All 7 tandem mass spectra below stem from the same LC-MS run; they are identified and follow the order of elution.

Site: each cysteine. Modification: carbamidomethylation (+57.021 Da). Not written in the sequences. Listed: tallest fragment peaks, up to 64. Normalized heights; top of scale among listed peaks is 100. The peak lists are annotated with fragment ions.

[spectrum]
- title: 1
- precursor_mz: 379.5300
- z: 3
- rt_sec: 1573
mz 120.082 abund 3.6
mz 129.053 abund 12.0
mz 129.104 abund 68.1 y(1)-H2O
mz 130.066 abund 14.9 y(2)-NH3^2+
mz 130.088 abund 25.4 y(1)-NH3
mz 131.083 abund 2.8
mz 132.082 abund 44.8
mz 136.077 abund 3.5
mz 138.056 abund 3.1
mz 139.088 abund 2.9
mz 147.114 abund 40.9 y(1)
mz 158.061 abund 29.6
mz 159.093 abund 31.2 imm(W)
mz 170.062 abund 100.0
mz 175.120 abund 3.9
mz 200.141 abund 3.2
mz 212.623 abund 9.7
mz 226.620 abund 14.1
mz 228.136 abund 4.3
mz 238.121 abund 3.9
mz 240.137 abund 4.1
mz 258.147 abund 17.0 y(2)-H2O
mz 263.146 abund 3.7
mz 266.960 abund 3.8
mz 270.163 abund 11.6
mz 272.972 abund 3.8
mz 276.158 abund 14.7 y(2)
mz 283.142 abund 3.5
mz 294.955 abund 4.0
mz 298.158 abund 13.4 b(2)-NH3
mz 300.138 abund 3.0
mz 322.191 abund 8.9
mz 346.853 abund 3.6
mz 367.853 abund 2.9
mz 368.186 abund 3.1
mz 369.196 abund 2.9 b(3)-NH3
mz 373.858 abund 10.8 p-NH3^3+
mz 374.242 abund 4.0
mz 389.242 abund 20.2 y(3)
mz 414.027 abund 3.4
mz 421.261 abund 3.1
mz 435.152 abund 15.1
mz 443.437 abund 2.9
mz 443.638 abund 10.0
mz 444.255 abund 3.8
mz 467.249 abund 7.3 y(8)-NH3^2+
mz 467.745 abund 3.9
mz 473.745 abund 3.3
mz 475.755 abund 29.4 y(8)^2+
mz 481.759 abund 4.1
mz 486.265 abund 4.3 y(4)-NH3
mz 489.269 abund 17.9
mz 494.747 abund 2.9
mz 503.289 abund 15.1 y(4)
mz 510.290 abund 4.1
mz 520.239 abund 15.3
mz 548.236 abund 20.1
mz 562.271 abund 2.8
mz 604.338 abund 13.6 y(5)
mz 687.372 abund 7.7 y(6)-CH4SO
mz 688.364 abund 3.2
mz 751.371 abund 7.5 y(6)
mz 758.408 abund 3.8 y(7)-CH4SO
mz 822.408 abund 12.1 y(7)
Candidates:
#1 WKAM[Oxidation]TNLEK, probability 90%

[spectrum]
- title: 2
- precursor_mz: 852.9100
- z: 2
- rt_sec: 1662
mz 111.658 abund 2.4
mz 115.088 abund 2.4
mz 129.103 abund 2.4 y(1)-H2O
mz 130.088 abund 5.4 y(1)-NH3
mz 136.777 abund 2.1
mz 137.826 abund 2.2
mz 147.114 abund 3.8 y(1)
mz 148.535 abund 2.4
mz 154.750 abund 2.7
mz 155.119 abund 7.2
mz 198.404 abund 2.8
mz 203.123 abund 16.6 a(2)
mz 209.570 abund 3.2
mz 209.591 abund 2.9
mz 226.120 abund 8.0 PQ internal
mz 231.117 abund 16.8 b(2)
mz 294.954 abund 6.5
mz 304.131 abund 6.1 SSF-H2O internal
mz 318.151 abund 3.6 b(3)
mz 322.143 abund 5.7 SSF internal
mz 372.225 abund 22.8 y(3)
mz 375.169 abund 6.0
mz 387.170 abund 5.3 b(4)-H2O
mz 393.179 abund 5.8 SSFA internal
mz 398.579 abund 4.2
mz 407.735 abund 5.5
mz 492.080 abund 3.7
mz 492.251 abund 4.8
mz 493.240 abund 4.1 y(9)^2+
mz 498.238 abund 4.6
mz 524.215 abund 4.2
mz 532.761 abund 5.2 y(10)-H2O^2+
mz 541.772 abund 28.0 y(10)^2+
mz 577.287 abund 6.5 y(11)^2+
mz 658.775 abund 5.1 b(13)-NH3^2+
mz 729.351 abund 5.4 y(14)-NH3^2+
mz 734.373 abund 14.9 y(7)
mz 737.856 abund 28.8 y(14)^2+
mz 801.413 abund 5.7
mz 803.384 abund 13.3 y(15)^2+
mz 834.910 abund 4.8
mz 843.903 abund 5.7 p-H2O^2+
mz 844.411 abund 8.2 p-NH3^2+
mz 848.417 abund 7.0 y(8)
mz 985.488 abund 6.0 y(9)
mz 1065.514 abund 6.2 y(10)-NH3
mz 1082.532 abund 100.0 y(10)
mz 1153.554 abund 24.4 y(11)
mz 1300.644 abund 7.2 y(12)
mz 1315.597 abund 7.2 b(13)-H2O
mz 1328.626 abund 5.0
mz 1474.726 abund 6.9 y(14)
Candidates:
#1 VMSSFAPHNSSTSPQK, probability 99%

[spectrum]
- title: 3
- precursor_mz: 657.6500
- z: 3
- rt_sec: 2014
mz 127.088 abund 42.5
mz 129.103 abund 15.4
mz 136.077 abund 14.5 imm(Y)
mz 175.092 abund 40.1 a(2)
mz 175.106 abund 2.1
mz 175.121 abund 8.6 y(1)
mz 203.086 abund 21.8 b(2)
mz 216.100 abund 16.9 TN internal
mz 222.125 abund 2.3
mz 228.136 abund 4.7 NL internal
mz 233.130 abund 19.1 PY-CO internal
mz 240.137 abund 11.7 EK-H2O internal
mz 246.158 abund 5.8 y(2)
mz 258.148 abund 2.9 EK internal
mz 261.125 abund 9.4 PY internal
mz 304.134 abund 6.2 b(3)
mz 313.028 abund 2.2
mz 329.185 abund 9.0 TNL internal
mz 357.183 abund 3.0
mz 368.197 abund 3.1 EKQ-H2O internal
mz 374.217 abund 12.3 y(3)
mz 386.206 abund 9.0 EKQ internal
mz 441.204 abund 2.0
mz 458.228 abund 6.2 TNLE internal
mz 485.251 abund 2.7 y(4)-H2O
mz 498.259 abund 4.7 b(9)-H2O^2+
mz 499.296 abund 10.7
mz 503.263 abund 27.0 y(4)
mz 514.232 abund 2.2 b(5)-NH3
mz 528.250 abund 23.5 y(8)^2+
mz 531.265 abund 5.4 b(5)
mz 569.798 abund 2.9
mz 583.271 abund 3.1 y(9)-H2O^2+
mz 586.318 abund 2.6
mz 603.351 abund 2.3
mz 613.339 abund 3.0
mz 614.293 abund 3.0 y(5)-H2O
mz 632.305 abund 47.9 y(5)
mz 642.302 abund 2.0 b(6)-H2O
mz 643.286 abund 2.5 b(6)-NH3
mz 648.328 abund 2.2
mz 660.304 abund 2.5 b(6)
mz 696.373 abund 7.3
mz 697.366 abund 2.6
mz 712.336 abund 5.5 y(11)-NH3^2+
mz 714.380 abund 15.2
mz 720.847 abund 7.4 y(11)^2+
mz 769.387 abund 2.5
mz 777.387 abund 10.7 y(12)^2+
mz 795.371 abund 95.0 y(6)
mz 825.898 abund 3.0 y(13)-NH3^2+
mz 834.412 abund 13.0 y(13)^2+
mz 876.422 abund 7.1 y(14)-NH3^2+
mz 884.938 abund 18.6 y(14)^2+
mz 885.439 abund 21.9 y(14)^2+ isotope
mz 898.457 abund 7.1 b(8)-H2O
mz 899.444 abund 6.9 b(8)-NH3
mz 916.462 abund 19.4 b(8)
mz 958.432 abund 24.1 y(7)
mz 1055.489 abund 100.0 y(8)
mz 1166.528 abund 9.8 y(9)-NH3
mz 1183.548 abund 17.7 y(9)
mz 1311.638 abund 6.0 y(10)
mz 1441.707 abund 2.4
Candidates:
#1 AMTNLEKQPYYEEQAR, probability 99%

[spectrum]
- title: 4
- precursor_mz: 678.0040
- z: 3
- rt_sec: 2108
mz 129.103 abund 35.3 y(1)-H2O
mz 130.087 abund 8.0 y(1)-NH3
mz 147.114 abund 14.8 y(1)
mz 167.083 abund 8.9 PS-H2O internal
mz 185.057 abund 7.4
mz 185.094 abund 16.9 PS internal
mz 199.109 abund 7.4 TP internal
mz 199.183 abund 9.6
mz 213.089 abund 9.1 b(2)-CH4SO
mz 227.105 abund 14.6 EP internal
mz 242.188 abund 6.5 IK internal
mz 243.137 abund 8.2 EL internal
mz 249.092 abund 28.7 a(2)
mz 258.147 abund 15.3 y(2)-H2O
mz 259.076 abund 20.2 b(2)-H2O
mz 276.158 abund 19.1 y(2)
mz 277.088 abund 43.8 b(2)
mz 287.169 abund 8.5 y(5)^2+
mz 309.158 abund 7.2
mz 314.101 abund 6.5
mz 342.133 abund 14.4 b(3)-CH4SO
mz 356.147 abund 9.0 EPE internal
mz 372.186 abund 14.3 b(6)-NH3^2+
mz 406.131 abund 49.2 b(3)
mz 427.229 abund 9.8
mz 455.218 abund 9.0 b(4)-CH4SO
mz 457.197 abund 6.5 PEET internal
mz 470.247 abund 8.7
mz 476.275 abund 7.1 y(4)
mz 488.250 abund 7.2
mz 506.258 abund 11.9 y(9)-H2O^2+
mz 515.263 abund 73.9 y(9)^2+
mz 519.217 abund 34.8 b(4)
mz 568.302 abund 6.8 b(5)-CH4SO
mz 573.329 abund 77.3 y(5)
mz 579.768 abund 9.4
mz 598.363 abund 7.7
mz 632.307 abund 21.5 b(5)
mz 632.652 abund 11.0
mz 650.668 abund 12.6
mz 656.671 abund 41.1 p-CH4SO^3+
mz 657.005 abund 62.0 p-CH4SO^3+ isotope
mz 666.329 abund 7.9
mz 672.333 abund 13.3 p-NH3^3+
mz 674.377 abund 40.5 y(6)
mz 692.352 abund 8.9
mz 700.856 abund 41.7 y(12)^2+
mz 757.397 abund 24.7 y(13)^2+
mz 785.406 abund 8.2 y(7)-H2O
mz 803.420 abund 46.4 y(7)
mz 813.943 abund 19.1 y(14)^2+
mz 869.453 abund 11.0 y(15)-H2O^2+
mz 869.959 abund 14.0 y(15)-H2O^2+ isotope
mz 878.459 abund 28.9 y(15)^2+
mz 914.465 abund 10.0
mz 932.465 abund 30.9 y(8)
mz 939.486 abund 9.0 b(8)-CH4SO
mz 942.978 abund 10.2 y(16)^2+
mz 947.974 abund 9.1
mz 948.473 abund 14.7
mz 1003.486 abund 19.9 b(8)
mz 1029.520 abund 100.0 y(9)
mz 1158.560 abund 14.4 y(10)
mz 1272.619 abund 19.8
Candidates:
#1 M[Oxidation]EELIKNEPEETPSIEK, probability 99%

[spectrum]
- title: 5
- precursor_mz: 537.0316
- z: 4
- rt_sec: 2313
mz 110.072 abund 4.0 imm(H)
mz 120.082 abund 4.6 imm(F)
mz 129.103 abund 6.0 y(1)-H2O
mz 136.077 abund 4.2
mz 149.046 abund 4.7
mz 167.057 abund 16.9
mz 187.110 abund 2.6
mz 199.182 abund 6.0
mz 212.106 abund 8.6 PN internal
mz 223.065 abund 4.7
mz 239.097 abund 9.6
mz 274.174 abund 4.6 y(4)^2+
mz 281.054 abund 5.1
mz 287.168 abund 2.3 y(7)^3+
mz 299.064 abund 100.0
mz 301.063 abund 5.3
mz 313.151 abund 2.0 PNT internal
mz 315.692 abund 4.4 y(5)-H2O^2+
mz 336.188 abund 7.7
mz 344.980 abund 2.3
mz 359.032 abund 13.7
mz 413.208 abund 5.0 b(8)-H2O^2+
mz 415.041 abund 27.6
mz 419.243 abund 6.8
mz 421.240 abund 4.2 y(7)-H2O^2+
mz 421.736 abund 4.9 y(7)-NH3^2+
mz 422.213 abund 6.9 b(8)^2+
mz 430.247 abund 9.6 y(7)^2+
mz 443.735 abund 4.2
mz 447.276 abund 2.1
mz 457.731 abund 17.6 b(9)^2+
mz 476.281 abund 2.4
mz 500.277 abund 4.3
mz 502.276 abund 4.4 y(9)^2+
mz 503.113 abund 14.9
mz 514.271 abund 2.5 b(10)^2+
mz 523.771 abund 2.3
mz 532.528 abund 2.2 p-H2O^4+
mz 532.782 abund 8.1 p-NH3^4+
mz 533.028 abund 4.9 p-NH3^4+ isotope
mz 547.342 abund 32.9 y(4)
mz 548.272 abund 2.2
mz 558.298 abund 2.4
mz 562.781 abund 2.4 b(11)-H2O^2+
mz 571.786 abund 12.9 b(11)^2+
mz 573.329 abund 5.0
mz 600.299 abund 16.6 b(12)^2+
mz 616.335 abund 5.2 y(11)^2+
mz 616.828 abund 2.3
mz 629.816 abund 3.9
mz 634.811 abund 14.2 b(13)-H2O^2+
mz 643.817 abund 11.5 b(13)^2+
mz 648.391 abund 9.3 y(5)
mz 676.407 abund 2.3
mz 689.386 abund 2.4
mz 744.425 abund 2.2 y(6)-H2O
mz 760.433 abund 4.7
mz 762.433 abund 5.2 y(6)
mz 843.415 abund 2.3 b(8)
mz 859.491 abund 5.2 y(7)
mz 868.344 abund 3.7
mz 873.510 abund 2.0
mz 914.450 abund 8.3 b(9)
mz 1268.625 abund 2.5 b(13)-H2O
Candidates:
#1 [Gln->pyro-Glu]-QLLHSHSGALDGSPNTPFRK, probability 90%

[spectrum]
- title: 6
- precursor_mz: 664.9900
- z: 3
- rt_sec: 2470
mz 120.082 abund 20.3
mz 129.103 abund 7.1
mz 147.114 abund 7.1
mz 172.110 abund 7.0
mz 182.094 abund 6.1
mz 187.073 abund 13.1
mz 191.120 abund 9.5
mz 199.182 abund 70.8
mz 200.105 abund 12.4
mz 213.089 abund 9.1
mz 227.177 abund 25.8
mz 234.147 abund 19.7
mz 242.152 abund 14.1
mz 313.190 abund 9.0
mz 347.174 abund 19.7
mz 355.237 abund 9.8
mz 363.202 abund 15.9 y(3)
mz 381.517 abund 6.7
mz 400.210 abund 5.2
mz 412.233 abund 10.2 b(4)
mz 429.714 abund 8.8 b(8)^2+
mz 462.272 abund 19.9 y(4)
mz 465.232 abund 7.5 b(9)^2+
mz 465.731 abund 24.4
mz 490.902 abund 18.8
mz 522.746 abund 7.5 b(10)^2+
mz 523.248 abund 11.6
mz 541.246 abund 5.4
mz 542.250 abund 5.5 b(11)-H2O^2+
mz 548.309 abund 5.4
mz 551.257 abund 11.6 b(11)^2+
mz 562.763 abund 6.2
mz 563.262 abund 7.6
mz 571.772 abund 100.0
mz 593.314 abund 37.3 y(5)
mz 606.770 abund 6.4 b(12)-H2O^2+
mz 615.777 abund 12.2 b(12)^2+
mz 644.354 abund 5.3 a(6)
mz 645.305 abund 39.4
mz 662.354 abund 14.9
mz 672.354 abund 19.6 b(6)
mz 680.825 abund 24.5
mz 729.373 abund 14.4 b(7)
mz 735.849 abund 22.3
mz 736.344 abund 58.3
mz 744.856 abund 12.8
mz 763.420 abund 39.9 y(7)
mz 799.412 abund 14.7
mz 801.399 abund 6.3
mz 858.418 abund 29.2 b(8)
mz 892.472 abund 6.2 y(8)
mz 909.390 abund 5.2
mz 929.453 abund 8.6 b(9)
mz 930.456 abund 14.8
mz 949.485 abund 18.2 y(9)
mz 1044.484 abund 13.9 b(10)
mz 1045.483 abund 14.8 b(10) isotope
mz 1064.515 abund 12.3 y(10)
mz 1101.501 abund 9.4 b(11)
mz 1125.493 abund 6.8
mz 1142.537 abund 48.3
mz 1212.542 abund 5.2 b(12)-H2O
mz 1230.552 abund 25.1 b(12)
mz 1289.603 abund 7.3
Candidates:
#1 RPASPYGEADGEVAMVTSR, probability 99%

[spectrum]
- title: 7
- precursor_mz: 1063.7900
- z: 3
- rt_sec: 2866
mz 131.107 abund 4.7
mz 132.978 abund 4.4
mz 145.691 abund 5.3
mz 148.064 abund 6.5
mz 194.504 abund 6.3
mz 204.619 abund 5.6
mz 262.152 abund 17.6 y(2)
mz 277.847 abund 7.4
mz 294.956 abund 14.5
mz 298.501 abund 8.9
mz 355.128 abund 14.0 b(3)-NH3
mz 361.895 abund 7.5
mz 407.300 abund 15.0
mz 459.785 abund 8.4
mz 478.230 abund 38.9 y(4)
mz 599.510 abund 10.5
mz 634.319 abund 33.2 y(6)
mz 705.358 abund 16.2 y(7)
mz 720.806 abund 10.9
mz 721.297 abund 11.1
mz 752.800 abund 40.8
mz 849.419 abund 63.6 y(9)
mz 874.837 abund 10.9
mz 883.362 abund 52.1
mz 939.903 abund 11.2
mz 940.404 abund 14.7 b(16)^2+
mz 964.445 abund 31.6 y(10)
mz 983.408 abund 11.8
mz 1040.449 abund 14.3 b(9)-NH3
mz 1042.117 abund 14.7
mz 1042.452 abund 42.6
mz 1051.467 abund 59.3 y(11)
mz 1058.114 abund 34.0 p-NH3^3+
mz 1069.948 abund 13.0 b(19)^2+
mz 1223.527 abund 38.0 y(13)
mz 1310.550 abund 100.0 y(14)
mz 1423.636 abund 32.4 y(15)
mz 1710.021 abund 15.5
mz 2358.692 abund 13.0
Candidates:
#1 QNEEGKFSHAMMDFNLSGDSDGSAGVSESR, probability 90%

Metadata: The sample is from Homo sapiens. Protein cleavage by trypsin. Fragmentation was done with HCD.